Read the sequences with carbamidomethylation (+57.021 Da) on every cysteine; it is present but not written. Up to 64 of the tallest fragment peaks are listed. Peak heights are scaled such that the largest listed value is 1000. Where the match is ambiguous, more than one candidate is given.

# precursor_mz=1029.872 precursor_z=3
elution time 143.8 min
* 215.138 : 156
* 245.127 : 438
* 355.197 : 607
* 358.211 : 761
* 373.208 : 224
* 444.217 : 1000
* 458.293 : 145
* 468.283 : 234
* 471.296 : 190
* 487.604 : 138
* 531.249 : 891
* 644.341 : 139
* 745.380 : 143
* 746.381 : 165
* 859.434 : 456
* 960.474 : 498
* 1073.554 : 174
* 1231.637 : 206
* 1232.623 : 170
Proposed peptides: {"TITGIPFLIPTTGTGAWESALTNTLSPGDR": "90%"}
Matched intensity: 91% | Cleavages seen: 10 of 29 | Neutral mass: 3086.594 Da
Explained peaks:
444.217  y4
531.249  y5
644.341  y6
745.380  y7
859.434  y8
960.474  y9
1073.554  y10
1231.637  y12
215.138  b2
373.208  b4
355.197  b4-H2O
468.283  b5-H2O
245.127  internal PF
358.211  internal IPF
471.296  internal IPFL

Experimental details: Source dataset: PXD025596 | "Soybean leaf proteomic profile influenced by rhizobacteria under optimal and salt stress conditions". The origin of the sample is Glycine max. Soybean seeds were inoculated with the rhizobacteria Rhizobium sp. SL42, Hydrogenophaga sp. SL48, or both, with or without Bradyrhizobium japonicum, and grown under optimal or 150 mM NaCl conditions. Leaf proteomes were compared between inoculated and control plants to study growth promotion and salt stress responses. Sample details: material: leaf; setting: growth chamber, vermiculite; time: 28 days after planting. The sample was digested using trypsin. Acquisition was done on Q Exactive HF.